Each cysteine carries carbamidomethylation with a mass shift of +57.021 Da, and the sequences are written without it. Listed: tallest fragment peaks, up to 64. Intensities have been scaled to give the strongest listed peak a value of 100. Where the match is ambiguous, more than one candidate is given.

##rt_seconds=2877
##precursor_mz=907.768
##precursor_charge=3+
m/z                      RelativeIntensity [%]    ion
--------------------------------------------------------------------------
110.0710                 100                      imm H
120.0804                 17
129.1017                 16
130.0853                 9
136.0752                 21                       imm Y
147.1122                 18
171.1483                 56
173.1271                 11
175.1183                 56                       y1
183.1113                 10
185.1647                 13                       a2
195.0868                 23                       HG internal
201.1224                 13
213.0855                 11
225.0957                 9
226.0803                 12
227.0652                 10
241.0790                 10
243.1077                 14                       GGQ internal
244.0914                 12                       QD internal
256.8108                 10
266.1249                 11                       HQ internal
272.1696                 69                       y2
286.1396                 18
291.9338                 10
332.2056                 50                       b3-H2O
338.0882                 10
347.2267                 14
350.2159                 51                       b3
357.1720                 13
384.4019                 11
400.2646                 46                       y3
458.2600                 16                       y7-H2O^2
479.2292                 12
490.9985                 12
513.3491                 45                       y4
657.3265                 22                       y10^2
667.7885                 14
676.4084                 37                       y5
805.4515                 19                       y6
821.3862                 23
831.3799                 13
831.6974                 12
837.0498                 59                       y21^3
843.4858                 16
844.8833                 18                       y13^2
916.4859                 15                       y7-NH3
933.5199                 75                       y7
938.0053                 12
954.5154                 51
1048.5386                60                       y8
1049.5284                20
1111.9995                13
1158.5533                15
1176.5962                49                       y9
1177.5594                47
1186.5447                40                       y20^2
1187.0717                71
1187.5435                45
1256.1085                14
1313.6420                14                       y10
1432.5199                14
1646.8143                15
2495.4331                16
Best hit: LVHGGQVNLDMEDHQDQEYIKPR, probability 99%
Elemental formula: C116H181N35O39S
Bond coverage: 13 of 22
Protein match: UBX domain-containing protein 2B (UBXN2B, Q14CS0)
Residues: 187-209
Species: Homo sapiens
Observed mass: 2720.282 Da
Residues the ladder does not order: L1-V2, G4-D10, M11-D13

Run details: Organism: Homo sapiens. The sample was digested using trypsin. MS2 fragmentation method: HCD.